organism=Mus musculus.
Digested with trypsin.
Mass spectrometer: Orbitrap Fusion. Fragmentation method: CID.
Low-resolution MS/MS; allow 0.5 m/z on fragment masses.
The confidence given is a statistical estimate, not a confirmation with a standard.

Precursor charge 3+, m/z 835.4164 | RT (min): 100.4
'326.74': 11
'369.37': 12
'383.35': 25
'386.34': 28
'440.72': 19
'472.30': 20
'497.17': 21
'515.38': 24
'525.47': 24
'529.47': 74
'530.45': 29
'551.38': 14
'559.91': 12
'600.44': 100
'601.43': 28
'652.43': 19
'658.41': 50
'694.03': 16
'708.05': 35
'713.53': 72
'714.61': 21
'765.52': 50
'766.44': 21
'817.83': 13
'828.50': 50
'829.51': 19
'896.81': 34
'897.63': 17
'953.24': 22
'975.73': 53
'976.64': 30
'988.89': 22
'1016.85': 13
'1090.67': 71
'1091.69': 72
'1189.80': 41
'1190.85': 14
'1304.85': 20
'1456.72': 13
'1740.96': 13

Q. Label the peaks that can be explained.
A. 472.30 = y4+, 529.47 = y5+ +G, 600.44 = y6+ +A, 713.53 = y7+ +I, 828.50 = y8+ +D, 975.73 = y9+ +F, 1090.67 = y10+ +D, 1189.80 = y11+ +V, 1304.85 = y12+ +D, 386.34 = b1+ +[TMT6plex]-R, 515.38 = b2+ +E, 652.43 = b3+ +H, 326.74 = b3++, 383.35 = b4++ +I, 440.72 = b5++ +N, 497.17 = b6++ +L, 525.47 = b7++ +G, 658.41 = b9++ +C[Trioxidation]D, 708.05 = b10++ +V, 559.91 = b12+++ +DF, 896.81 = b13++ +D, 953.24 = b14++ +I, 988.89 = b15++ +A, 1016.85 = b16++ +G, 765.52 = b4+ or b11++, 530.45 = y5+ M+1, 601.43 = y6+ M+1, 714.61 = y7+ M+1, 829.51 = y8+ M+1, 976.64 = y9+ M+1, 1190.85 = y11+ M+1

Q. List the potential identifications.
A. [TMT6plex]-REHINLGC[Trioxidation]DVDFDIAGPSIR
Confidence: highly likely, 90%

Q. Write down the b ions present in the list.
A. b1, b2, b3, b4, b5, b6, b7, b9, b10, b12, b13, b14, b15 and b16.